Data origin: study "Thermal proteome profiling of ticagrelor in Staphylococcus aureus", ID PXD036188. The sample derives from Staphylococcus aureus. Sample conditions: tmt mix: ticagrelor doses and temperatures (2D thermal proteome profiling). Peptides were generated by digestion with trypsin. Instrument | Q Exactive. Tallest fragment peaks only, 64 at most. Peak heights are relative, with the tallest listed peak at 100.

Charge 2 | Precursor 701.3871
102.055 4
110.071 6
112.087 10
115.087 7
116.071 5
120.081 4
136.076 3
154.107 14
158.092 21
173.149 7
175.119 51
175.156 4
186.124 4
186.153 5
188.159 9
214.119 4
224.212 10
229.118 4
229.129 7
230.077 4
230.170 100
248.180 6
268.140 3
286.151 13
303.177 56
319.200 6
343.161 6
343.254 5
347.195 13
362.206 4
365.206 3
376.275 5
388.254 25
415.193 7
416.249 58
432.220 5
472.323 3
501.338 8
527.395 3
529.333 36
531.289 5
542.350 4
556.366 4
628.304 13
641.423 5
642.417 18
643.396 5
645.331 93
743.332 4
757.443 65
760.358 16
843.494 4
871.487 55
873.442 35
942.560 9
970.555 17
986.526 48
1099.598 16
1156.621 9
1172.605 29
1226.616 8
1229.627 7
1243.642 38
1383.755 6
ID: (+229.16)-WILDNVEGAR
Confidence: 0.99
Mods: a TMT 6/10/11-plex tag on the N-terminus | Theoretical neutral mass: 1400.7615 Da | Precursor mass error: -1.3 ppm | Explained intensity: 78% | Source protein: Glycerol kinase (glpK, P63741) | Organism: Staphylococcus aureus | Precursor neutral mass: 1400.760 Da | Residues the ladder does not order: none
Fragment assignments:
102.055	imm(E)
112.087	imm(R-17)
158.092	y1-17
175.119	y1
186.124	internal NV-28
214.119	internal NV
229.118	internal LD
229.129	y2-17
230.077	internal DN
230.170	cleaved tag
286.151	y3-17
303.177	y3
343.161	internal LDN
388.254	a1
415.193	y4-17
416.249	b1
432.220	y4
501.338	a2
529.333	b2
531.289	y5
628.304	y6-17
642.417	b3
645.331	y6
743.332	y7-17
757.443	b4
760.358	y7
843.494	a5
871.487	b5
873.442	y8
942.560	a6
970.555	b6
986.526	y9
1099.598	b7
1156.621	b8